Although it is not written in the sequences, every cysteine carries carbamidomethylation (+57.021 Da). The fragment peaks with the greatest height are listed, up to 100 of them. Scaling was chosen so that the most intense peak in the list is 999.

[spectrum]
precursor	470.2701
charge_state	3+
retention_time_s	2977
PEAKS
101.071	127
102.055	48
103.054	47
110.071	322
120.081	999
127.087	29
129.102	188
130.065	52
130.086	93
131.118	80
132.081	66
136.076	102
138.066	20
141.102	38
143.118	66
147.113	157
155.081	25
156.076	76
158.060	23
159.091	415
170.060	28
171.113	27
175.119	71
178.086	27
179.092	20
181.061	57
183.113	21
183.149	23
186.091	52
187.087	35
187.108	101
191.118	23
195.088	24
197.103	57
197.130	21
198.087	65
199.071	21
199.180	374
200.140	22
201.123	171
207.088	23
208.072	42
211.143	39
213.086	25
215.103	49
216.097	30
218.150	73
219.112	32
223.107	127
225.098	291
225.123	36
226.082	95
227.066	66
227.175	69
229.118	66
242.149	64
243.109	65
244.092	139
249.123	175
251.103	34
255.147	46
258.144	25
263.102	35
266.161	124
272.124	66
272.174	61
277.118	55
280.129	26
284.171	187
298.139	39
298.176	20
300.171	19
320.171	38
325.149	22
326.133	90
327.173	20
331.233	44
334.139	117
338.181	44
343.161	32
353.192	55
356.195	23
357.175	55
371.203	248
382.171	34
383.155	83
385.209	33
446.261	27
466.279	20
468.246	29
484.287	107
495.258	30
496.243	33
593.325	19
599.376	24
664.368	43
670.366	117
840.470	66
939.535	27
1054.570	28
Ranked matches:
1) LLQDVGLWISHK (confident, 99%)
Calculated mass: 1407.7874 Da
Precursor error: +0.7 ppm
Bond coverage: 9 of 11
Order not fixed by the main ion series: G6-L7
Ion assignments:
101.071: Q immonium
110.071: H immonium
129.102: y1-H2O
130.086: y1-NH3
147.113: y1
159.091: W immonium
199.180: a2
227.175: b2
266.161: y2-H2O
272.124: int DVG
284.171: y2
320.171: int ISH-H2O
327.173: y5-NH3²⁺
338.181: int ISH
343.161: int QDV
353.192: y3-H2O
357.175: int LQD
371.203: y3
385.209: int DVGL
466.279: y4-H2O
484.287: y4
670.366: y5
840.470: y7
939.535: y8
1054.570: y9

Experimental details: Proteolytic enzyme: trypsin. The spectra were recorded with HCD fragmentation.